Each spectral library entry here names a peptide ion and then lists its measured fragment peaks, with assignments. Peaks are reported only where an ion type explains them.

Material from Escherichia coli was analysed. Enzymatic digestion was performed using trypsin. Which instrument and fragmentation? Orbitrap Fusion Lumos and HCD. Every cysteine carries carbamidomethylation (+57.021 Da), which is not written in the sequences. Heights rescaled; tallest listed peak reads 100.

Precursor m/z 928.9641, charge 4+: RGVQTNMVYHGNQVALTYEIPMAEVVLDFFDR
175.119 3 y1
201.106 4 internal PM-CO
229.101 4 internal PM
290.147 3 y2
293.114 6 internal YE
300.138 10 internal PMA
394.162 5 internal TYE
429.181 16 internal PMAE
437.215 4 y3
528.250 10 internal PMAEV
584.284 10 y4
623.987 6 b17³⁺
699.312 22 y5
719.858 43 y12²⁺
743.355 3 b13²⁺
759.051 11 b20³⁺
791.403 3 b21³⁺
792.891 15 b14²⁺
812.396 21 y6
828.410 24 b15²⁺
858.758 3 b23³⁺
884.952 21 b16²⁺
901.775 7 b24³⁺
911.464 26 y7
924.712 5 precursor-NH3⁴⁺
926.471 19 b17-H2O²⁺
934.798 10 b25³⁺
935.474 29 b17²⁺
967.820 12 b26³⁺
1005.516 3 b27³⁺
1008.002 5 b18-H2O²⁺
1008.505 7 b18-H2O²⁺ isotope
1010.533 13 y8
1017.008 10 b18²⁺
1081.529 66 b19²⁺
1129.065 3 b20-H2O²⁺
1129.568 5 b20-NH3²⁺
1138.072 100 b20²⁺
1186.585 3 b10
1210.613 9 y10
1341.652 6 y11
1352.161 4 b24²⁺
1352.660 8 b24²⁺ isotope
1438.709 53 y12
Match confidence: 99%

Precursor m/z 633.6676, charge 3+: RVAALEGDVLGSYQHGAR
175.119 4 y1
220.622 4 y4²⁺
246.157 1 y2
276.139 2 y5-NH3²⁺
284.088 2 internal EGD-H2O
302.099 4 internal EGD
303.178 9 y3
320.694 6 b6²⁺
327.215 1 b3
349.204 2 b7²⁺
366.184 2 y6²⁺
398.252 5 b4
406.718 12 b8²⁺
409.700 6 y7²⁺
429.205 2 y8-H2O²⁺
438.211 19 y8²⁺
440.238 14 y4
447.248 1 b9-H2O²⁺
456.253 10 b9²⁺
485.748 1 y9-H2O²⁺
494.753 22 y9²⁺
511.337 13 b5
512.795 6 b10²⁺
541.306 3 b11²⁺
544.288 9 y10²⁺
568.297 12 y5
584.823 1 b12²⁺
627.665 17 precursor-H2O³⁺
630.312 2 y12²⁺
640.379 8 b6
697.401 5 b7
731.361 12 y6
794.419 2 b8-H2O
798.913 4 b15²⁺
812.429 91 b8
818.393 19 y7
827.425 2 b16²⁺
857.404 5 y8-H2O
858.388 4 y8-NH3
862.941 3 b17²⁺
863.443 4 b17²⁺ isotope
871.947 2 y17²⁺
875.415 100 y8
883.503 2 a9
893.484 2 b9-H2O
911.497 64 b9
970.487 2 y9-H2O
988.499 40 y9
996.584 2 a10
1024.582 12 b10
1081.602 6 b11
1087.567 3 y10
1150.624 3 b12-H2O
1168.636 5 b12
1259.615 2 y12
1331.696 2 b13
1459.758 3 b14
Match confidence: 99%